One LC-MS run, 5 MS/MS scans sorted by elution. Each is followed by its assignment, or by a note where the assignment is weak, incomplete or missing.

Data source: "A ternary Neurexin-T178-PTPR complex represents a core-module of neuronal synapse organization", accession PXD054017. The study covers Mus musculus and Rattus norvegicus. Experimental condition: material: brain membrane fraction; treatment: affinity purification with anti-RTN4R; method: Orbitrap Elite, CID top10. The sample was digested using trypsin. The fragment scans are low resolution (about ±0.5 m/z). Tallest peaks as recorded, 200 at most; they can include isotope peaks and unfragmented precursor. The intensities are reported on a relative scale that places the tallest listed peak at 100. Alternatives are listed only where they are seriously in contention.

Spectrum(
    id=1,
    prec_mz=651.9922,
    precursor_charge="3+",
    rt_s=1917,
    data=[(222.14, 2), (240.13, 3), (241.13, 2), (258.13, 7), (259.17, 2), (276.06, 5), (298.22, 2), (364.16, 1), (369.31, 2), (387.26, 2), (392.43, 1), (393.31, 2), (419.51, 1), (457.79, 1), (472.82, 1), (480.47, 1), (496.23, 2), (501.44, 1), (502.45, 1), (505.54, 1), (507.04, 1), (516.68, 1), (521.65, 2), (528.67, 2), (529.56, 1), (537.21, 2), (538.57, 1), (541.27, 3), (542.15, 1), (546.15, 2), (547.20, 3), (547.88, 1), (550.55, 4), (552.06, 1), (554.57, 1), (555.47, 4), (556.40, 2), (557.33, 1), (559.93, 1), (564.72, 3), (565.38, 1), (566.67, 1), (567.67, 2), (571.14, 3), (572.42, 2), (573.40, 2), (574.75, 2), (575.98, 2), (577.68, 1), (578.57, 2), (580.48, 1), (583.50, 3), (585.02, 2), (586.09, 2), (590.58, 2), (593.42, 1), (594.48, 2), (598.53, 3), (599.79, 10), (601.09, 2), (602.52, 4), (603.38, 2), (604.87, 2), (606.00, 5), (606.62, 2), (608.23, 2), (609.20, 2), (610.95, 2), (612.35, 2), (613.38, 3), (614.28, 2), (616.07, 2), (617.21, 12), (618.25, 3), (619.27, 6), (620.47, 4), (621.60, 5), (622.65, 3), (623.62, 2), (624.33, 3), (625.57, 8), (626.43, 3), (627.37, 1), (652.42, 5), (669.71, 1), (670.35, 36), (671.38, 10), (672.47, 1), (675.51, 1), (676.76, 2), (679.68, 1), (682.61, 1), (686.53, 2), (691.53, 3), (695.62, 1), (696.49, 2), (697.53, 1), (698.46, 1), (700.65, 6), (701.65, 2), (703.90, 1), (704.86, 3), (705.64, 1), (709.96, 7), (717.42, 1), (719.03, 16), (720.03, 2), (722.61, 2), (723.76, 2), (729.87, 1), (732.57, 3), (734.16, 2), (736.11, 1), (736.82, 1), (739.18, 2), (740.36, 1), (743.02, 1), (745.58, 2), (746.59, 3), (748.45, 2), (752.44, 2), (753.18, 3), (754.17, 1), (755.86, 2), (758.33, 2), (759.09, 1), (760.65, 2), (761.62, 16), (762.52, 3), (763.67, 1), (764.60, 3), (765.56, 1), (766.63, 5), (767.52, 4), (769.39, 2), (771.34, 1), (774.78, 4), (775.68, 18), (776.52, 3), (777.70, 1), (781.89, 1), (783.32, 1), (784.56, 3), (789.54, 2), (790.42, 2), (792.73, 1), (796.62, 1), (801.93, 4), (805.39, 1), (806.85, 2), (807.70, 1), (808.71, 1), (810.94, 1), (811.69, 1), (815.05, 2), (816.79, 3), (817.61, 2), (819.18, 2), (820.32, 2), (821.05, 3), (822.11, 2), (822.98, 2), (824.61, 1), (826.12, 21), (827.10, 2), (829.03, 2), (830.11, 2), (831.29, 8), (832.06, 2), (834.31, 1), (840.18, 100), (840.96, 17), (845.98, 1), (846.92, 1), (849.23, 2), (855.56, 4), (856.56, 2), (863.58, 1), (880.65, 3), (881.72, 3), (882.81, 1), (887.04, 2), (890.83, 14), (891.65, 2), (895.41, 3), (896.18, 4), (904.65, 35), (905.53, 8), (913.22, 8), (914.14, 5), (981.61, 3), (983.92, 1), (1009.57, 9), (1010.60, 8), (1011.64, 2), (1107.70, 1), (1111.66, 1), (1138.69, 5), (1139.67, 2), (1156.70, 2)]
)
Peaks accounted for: y7 = 789.54 | b5 = 670.35 | b7 +GQ = 855.56 | b9 +GP = 1009.57 | b13^2 = 719.03 | b14^2 +I = 775.68 | b15^2 +E = 840.18 | b16^2 +E = 904.65 | b5+i = 671.38 | b7+i = 856.56
Suggested sequence: [Formyl]-IRQEDGQGPRPSSIEEK
Assignment confidence: 0.85
Other candidates: nothing close
Formula: C80H132N26O31

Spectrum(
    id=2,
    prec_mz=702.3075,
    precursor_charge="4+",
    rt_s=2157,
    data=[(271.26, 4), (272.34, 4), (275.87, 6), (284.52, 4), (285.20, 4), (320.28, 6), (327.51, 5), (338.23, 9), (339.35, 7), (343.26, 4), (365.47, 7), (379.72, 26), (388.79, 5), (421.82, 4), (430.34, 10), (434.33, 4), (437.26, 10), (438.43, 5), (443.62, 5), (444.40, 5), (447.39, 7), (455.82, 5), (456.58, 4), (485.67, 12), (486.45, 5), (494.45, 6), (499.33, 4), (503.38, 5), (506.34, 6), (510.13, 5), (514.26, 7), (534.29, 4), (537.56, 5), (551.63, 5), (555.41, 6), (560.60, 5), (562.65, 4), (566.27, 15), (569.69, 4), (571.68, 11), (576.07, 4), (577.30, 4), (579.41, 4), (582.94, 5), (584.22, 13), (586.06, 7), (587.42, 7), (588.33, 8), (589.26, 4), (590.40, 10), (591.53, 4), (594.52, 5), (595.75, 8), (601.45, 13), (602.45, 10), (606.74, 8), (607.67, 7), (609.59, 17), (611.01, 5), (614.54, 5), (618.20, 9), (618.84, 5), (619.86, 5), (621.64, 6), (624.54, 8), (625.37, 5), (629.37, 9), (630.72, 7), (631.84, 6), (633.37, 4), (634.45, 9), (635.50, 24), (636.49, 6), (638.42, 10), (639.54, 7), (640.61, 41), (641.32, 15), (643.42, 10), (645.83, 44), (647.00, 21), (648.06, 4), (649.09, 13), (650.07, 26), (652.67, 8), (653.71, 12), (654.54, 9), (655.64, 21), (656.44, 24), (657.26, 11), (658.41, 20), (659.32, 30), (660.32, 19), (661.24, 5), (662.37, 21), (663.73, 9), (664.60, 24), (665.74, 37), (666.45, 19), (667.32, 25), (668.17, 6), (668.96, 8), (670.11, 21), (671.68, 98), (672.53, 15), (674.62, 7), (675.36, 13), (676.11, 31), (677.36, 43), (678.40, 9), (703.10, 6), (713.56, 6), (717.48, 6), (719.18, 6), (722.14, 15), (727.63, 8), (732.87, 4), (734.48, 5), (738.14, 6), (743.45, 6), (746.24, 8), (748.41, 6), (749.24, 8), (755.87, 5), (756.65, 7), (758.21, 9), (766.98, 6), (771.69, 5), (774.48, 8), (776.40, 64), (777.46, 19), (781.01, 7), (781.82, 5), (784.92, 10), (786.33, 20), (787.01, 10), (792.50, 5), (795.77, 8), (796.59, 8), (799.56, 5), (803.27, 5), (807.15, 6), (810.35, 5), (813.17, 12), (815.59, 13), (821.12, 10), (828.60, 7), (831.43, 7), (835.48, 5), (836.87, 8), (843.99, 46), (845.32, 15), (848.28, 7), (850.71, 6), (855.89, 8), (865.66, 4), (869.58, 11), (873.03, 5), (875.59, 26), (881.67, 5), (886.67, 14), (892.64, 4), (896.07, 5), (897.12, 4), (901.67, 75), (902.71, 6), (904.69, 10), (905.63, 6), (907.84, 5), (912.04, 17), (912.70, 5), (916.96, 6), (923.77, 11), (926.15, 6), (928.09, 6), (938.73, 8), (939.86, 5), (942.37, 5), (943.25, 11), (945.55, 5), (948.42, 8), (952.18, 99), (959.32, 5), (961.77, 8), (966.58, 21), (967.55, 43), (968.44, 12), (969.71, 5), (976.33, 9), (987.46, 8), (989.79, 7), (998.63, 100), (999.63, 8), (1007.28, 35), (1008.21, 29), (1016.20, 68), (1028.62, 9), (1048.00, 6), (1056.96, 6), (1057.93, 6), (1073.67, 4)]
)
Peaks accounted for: y11^2 = 722.14 | y12^2 +E = 786.33 | y13^2 +D = 843.99 | y14^2 +D = 901.67 | y15^2 +T = 952.18 | y16^2 +Q = 1016.20 | b5 = 590.40 | b6 +S = 677.36 | b7 +V = 776.40 | b6-H2O = 659.32 | b9-H2O = 987.46 | y3 or b4 = 430.34 | b5+i = 591.53 | b6+i = 678.40 | b7+i = 777.46
Suggested sequence: RSADC[Carbamidomethyl]SVQTDDEDNAD[Carbamidomethyl]WEQPVRR
Assignment confidence: 0.50
Other candidates: RSADC[Carbamidomethyl]SVQTDDED[Carbamidomethyl]NADWEQPVRR, 0.10; RSADC[Carbamidomethyl]SVQTDDEDNADWE[Carbamidomethyl]QPVRR, 0.05
The peaks do not settle the modification site.

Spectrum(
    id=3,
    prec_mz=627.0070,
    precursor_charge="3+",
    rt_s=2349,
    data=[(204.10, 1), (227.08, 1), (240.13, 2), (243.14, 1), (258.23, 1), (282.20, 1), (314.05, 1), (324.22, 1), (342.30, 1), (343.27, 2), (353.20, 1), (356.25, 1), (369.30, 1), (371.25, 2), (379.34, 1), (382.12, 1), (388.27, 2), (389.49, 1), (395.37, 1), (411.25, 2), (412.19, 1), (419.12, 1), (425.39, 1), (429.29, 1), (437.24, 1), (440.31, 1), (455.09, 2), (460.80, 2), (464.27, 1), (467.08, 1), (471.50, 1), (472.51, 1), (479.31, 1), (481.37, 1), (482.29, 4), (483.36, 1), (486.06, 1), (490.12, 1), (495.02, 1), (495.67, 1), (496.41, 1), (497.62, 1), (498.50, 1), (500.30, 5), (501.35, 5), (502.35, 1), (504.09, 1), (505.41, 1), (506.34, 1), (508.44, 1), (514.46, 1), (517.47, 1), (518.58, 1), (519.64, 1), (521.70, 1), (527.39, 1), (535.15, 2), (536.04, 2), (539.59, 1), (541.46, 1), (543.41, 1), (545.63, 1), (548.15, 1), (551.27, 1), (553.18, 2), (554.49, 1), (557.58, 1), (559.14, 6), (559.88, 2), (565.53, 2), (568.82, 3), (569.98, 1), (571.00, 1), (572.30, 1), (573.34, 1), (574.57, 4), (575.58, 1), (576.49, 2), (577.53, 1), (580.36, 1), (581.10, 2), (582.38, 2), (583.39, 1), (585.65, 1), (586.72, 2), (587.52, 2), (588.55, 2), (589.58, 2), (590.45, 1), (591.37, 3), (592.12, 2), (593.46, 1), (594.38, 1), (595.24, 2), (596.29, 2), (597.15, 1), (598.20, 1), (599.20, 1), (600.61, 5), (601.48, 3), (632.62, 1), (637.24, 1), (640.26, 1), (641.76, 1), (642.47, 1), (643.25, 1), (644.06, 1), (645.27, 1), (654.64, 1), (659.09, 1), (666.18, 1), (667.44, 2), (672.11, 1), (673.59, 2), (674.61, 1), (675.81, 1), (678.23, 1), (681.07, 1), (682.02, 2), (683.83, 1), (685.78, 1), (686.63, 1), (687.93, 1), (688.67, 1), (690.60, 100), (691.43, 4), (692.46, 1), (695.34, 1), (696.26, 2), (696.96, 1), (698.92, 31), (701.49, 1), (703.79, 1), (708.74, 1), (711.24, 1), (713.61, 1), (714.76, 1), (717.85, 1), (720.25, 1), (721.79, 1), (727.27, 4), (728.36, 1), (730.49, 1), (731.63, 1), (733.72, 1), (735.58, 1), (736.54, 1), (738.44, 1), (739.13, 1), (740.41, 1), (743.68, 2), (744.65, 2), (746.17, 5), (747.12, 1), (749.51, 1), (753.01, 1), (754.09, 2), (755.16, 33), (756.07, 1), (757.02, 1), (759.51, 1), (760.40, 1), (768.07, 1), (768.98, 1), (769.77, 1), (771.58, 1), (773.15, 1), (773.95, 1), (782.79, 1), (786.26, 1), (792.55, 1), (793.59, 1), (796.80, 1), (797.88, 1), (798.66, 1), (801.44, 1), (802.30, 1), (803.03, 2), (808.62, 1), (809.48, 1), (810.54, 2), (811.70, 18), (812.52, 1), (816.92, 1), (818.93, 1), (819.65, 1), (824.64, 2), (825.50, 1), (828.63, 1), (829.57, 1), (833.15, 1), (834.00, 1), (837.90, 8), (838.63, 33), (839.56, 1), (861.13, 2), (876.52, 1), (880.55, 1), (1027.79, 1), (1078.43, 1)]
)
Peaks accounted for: y14^2 = 690.60 | y15^2 +E = 755.16 | y16^2 +L = 811.70 | y17^2 +V = 861.13 | y17^3 = 574.57 | b5 = 500.30 | b3-H2O = 240.13 | b5-H2O = 482.29 | b5-H2O+i = 483.36
Suggested sequence: ASVLEPGRPASAGNALK[Formyl]GR
Assignment confidence: 0.85
Other candidates: nothing close
Formula: C79H135N27O26

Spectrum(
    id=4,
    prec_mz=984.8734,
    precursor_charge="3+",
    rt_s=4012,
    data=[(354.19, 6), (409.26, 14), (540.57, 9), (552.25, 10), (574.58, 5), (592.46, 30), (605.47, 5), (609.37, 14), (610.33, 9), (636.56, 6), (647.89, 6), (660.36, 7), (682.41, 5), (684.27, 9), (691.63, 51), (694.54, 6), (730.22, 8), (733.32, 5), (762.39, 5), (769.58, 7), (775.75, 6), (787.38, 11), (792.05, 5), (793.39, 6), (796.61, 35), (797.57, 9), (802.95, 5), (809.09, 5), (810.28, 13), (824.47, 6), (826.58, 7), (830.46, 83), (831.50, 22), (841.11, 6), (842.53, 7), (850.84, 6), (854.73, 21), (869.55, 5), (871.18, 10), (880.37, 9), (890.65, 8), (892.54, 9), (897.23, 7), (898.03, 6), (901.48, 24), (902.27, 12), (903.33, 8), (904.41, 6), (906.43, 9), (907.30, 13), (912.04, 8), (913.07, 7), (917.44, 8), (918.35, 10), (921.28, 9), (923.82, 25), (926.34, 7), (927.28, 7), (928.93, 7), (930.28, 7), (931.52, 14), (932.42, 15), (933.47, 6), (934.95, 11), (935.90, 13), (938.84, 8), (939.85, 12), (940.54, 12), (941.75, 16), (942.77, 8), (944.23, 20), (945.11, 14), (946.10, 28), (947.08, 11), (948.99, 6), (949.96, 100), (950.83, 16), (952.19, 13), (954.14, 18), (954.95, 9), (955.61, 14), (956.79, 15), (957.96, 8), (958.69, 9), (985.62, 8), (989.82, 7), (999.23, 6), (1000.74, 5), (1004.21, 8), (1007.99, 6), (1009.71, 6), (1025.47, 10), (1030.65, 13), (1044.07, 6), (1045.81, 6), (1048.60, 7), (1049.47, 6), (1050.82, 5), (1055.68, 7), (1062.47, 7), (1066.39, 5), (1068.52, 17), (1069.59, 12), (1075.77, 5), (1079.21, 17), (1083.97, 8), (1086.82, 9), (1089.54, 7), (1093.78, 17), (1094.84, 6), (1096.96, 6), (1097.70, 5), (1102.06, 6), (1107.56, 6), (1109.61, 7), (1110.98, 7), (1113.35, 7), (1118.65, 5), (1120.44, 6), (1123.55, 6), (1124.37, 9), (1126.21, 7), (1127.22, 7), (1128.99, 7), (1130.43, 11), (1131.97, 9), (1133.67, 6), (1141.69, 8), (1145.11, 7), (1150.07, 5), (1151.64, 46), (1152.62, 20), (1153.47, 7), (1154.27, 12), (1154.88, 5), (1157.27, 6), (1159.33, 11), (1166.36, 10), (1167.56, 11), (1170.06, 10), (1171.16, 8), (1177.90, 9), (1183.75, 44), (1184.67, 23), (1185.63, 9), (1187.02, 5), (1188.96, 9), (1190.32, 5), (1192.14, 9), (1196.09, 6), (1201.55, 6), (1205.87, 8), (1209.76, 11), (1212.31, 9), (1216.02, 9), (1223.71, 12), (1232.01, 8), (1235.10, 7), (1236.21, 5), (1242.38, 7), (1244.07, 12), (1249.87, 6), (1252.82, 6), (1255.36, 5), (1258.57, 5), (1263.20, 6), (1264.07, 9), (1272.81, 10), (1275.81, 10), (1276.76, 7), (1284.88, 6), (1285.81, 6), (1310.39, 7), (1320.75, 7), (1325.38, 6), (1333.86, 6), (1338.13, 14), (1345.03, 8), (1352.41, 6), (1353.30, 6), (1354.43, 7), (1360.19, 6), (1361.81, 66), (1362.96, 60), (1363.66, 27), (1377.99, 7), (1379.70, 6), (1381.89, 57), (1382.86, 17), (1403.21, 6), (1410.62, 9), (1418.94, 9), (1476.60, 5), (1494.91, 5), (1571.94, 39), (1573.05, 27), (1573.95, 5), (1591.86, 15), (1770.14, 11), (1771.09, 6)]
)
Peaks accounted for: y3 +PHR = 409.26 | y6 +AGV = 636.56 | y8 +PP = 830.46 | y9 +Q = 958.69 | y10 +Q = 1086.82 | y11 +P = 1183.75 | y11^2 = 592.46 | y12 +T = 1284.88 | y13 +P = 1381.89 | y13^2 = 691.63 | y14 +L = 1494.91 | y15 +P = 1591.86 | y15^2 = 796.61 | y17^2 +PL = 901.48 | y27^3 = 923.82 | b6 = 684.27 | b11 = 1151.64 | b13 +PL = 1361.81 | b15 +PL = 1571.94 | b17 +PT = 1770.14 | b22^2 = 1159.33 | b25^2 +AGV = 1272.81 | y9-H2O = 940.54 | y8+i = 831.50 | b11+i = 1152.62 | y11+i = 1184.67 | y12+i = 1285.81 | b13+i = 1362.96 | y13+i = 1382.86 | b15+i = 1573.05 | b17+i = 1771.09
Suggested sequence: [Formyl]-RLLEGSLGEPAPLPLPTPQQPPAGVPHR
Assignment confidence: 0.55
Other candidates: RLLEGS[Formyl]LGEPAPLPLPTPQQPPAGVPHR, 0.15
The peaks do not settle the modification site.

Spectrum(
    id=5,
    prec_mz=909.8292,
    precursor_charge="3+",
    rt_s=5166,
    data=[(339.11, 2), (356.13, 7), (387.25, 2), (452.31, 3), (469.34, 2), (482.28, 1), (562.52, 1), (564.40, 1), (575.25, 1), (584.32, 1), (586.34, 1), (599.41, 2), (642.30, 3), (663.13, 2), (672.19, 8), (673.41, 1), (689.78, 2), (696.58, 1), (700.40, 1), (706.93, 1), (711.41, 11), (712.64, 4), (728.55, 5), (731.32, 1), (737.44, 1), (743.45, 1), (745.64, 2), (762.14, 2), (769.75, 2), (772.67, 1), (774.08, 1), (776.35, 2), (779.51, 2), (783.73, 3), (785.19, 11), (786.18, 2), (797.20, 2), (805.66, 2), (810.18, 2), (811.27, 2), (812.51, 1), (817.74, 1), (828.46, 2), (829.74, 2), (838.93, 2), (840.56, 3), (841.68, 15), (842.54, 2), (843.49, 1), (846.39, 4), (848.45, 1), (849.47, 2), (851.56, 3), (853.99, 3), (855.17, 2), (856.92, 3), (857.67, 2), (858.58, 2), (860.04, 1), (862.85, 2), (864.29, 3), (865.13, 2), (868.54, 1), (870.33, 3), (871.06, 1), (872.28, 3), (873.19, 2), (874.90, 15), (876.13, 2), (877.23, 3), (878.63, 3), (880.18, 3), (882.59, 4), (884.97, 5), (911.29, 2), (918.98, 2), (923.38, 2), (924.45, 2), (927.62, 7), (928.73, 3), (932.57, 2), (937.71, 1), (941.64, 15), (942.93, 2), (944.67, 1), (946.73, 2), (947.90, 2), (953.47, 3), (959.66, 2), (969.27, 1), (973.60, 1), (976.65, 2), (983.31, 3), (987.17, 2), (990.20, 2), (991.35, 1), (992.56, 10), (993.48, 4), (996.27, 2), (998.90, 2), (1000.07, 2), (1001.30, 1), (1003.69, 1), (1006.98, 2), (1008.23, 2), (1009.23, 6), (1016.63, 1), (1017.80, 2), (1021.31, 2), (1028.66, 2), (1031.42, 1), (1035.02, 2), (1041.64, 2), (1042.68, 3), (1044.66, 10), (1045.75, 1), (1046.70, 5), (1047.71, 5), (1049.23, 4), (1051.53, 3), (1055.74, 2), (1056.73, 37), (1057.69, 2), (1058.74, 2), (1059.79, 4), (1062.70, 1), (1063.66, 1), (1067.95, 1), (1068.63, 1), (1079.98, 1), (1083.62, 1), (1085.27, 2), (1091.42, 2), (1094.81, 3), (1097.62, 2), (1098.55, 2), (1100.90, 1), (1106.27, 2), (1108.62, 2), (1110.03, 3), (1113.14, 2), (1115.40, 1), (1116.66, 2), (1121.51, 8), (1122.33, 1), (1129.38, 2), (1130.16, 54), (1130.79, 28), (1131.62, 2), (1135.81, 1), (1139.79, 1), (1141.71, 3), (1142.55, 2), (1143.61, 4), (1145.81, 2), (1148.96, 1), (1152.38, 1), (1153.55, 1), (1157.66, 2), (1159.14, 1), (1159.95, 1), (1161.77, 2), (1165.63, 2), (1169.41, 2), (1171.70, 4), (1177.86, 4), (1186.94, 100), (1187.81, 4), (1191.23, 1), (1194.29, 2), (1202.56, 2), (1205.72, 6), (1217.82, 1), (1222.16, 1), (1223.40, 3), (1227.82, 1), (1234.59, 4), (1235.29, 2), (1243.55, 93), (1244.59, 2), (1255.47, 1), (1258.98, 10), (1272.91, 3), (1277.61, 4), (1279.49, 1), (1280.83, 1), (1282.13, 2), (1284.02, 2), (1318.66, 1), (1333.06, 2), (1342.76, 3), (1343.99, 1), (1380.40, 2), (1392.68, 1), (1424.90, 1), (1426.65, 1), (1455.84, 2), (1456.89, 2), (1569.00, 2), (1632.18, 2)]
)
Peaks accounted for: y3 +LVR = 387.25 | y6 +PNL = 711.41 | y7 +E = 840.56 | y8 +S = 927.62 | y9 +D = 1042.68 | y10 +Y = 1205.72 | y11 +H = 1342.76 | y11^2 = 672.19 | y12 +I = 1455.84 | y13^2 +I = 785.19 | y14^2 +L = 841.68 | y18^2 = 1056.73 | y19^2 +F = 1130.16 | y20^2 +L = 1186.94 | y21^2 +I = 1243.55 | b4 = 469.34 | b7 +FET = 846.39 | b9 +IS = 1046.70 | b11 +LI = 1272.91 | b17^2 = 1009.23 | b4-NH3 = 452.31 | b10-H2O = 1141.71 | y16^2 or b8-H2O = 941.64 | y8+i = 928.73 | b10-H2O+i = 1142.55
Suggested sequence: [Carbamidomethyl]-NAILFETISLIIHYDSEPNLLVR
Assignment confidence: 0.65
Other candidates: nothing close